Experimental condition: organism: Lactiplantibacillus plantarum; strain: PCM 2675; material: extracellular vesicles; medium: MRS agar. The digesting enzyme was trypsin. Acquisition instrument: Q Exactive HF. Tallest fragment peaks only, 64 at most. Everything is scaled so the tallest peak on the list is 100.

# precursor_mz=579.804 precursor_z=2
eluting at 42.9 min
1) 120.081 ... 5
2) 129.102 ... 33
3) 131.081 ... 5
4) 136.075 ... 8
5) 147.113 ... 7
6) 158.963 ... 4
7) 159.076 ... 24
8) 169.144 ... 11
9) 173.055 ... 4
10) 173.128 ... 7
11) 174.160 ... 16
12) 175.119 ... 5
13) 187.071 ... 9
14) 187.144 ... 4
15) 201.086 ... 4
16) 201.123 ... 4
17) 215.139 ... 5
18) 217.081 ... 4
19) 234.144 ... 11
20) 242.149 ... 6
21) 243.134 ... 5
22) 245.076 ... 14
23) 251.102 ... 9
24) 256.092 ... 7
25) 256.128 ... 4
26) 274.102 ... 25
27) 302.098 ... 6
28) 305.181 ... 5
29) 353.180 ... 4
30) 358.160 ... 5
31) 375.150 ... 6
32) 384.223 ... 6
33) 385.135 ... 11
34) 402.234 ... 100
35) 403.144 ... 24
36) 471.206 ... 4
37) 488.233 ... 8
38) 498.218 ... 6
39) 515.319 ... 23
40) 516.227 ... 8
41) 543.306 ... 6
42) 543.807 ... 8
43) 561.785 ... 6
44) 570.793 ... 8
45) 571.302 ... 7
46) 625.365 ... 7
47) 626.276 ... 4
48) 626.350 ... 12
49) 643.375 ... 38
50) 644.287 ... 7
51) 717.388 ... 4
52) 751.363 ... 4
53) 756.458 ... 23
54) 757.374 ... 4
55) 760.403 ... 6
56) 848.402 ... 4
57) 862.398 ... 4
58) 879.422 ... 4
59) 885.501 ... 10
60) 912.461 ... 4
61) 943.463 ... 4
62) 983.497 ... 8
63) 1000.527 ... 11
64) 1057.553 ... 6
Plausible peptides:
#1 TGDEIQIPASK: 99%
Modifications: none; Monoisotopic mass: 1157.5928 Da; Matched intensity: 77%; Cleavages seen: 10 of 10; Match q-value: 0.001; Specificity: one end was not made by the enzyme
Peak assignments: y4 (402.234), y6 (643.375), y1-H2O (129.102), b3 (274.102), b4 (403.144), b2 (159.076), y7 (756.458), y5 (515.319), int DE (245.076), y6-NH3 (626.350), b4-H2O (385.135), y2 (234.144), y9 (1000.527), y8 (885.501), b5 (516.227), precursor-H2O^2+ (570.793), a5 (488.233), y9-NH3 (983.497), y6-H2O (625.365), b3-H2O (256.092), b6 (644.287), y1 (147.113), y4-H2O (384.223), y10 (1057.553), int GDE (302.098), int IQ (242.149), b5-H2O (498.218), a4 (375.150), a2 (131.081), int EI-CO (215.139), int EI (243.134), y3 (305.181), int DEI (358.160), int DE-CO (217.081), int PAS (256.128), b6-H2O (626.276), b7 (757.374), int GD (173.055)